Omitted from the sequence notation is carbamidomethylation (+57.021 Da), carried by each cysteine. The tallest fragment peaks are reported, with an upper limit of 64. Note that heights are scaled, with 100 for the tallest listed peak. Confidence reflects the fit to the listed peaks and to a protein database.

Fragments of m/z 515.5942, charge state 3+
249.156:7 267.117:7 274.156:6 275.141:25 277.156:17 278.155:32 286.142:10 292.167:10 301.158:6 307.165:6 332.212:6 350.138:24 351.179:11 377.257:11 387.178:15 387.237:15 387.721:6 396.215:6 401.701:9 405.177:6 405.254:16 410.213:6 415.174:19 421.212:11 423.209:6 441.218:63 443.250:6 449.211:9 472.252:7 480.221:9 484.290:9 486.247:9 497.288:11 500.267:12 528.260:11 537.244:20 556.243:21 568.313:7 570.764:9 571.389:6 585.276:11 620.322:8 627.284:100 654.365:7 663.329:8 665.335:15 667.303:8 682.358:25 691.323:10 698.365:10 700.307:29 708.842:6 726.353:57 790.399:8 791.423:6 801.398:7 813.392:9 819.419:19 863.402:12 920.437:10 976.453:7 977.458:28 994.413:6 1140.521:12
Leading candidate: KYIYGGHVADYMK
Reliability: 99%
Not ruled out: none
Explained intensity: 67%; Backbone bonds with an ion: 11 of 12; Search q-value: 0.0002; Precursor neutral mass: 1543.761 Da
Interpreted peaks: 278.155 (y2); 441.218 (y3); 556.243 (y4); 627.284 (y5); 726.353 (y6); 920.437 (y8); 977.458 (y9); 1140.521 (y10); 570.764 (y10^2); 708.842 (y12^2); 292.167 (b2); 405.254 (b3); 568.313 (b4); 682.358 (b6); 819.419 (b7); 410.213 (b7^2); 423.209 (y7-H2O^2); 480.221 (y9-H2O^2); 274.156 (b2-H2O); 275.141 (b2-NH3); 387.237 (b3-H2O); 665.335 (b6-NH3); 401.701 (b7-NH3^2); 691.323 (b12-NH3^2); 377.257 (a3); 654.365 (a6); 791.423 (a7); 277.156 (int. YI); 286.142 (int. VAD); 350.138 (int. ADY); 351.179 (int. GGHV); 415.174 (int. YGGH)

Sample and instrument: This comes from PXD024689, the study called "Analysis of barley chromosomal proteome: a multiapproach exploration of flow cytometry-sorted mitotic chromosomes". Taxonomy: Hordeum vulgare. Experimental condition: strain: Morex. Cleaved with trypsin. The experiment used maXis as its mass spectrometer.